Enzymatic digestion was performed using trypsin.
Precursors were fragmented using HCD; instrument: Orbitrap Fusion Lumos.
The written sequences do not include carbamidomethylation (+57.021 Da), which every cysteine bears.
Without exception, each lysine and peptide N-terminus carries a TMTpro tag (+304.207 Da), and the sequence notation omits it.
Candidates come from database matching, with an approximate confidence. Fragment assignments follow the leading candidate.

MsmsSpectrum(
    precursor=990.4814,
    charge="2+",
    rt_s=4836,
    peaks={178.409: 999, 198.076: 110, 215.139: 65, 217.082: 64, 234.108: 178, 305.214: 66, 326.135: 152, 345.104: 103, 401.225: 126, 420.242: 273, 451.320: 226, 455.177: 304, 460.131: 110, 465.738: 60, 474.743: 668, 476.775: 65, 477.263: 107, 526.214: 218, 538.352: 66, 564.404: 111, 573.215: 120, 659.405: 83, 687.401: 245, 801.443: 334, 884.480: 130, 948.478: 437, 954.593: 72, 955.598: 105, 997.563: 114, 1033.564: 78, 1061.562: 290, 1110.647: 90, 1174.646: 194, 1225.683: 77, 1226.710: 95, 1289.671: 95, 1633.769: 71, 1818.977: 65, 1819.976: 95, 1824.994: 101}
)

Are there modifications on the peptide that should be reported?
Yes, oxidation on M6.

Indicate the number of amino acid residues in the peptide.
The peptide is 16 residues long.

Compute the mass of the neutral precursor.
By the relation M = (m/z − 1.00728) × 2, M is 1978.948 Da.

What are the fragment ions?
217.082 y2-17; 234.108 y2; 305.214 whole tag; 345.104 internal DDGG; 420.242 b1; 477.263 b2; 659.405 a4; 687.401 b4; 801.443 b5; 884.480 b6-64; 948.478 b6; 997.563 b7-64; 1033.564 a7; 1061.562 b7; 1110.647 b8-64; 1174.646 b8; 1225.683 b9-64; 1289.671 b9; 1633.769 b13

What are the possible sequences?
#1 DGPLNM[Oxidation]ILDDGGDLTN: 99%